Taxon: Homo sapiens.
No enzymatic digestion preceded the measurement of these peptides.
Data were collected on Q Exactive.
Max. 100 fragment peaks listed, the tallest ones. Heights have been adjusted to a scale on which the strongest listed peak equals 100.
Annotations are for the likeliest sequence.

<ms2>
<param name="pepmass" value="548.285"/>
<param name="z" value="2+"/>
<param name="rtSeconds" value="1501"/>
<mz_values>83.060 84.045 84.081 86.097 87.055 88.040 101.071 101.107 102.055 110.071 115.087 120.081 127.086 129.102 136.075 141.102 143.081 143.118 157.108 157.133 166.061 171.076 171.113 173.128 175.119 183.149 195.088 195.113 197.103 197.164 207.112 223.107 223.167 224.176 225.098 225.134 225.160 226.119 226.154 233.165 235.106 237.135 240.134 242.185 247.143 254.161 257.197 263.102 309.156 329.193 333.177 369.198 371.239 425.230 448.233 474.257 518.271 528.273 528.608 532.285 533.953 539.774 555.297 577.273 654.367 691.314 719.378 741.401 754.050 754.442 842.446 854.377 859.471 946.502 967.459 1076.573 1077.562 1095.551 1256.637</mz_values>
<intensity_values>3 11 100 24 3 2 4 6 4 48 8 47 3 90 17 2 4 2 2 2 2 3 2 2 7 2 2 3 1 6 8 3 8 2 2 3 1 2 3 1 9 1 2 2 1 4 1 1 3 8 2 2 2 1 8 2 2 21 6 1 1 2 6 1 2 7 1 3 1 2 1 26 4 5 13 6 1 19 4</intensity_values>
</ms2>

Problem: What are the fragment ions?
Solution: {"y4": 448.233, "y5 +E": 577.273, "y6 +N": 691.314, "y7 +Y": 854.377, "y8 +L": 967.459, "b2 +KL": 242.185, "b2-H2O": 224.176, "b2-NH3": 225.160, "a1": 101.107, "prec": 1095.551, "Imm-E-H2O": 84.045, "Imm-K-NH3": 84.081, "Imm-L/I": 86.097, "Imm-N": 87.055, "Imm-E": 102.055, "Imm-Y": 136.075}

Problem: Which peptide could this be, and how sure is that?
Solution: KLYNEVRAC
Reliability: 99%

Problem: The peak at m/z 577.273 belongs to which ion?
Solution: The ion observed at m/z 577.273 is y5. It represents the last 5 residues (EVRAC), charge 1+.

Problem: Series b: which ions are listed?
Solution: b2.

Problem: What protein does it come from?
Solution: Protein arginine N-methyltransferase 5 (PRMT5, O14744), residues 479 to 487.